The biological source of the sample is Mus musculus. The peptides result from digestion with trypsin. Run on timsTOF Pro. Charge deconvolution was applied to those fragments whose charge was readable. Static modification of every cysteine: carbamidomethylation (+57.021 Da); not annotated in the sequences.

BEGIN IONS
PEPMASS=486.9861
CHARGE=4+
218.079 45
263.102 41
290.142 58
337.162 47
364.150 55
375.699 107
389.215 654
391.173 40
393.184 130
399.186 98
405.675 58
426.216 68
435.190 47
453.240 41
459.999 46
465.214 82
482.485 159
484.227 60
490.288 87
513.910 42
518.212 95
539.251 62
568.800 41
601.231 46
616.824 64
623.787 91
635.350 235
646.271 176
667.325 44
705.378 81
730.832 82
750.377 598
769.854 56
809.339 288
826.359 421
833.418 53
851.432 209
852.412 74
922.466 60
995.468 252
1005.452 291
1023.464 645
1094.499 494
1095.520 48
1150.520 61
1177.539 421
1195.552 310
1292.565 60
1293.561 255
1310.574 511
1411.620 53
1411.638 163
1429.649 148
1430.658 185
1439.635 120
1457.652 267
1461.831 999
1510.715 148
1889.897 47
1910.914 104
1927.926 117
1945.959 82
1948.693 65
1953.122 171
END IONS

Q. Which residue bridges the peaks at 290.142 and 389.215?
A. Here the gap is 99.073, a match for valine (V) with its residue mass of 99.068.

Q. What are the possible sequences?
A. HAHGDQYK[+86.0368]ATDFVVDR
Assignment confidence: 90%

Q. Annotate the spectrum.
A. int DF (263.102), y2 (290.142), int TDF (364.150), y6++ (375.699), y3 (389.215), b10+++ (399.186), y7++ (426.216), int ATDF (435.190), prec-H2O++++ (482.485), b5 (518.212), y9++ (568.800), y5 (635.350), b6 (646.271), y6 (750.377), b13-H2O++ (769.854), b7 (809.339), y7-H2O (833.418), y7 (851.432), y8 (922.466), a8 (995.468), b8-H2O (1005.452), b8 (1023.464), b9 (1094.499), b10-H2O (1177.539), b10 (1195.552), b11-H2O (1292.565), b11-NH3 (1293.561), b11 (1310.574), a12 (1429.649), a12 iso1 (1430.658), b12-H2O (1439.635), b12 (1457.652)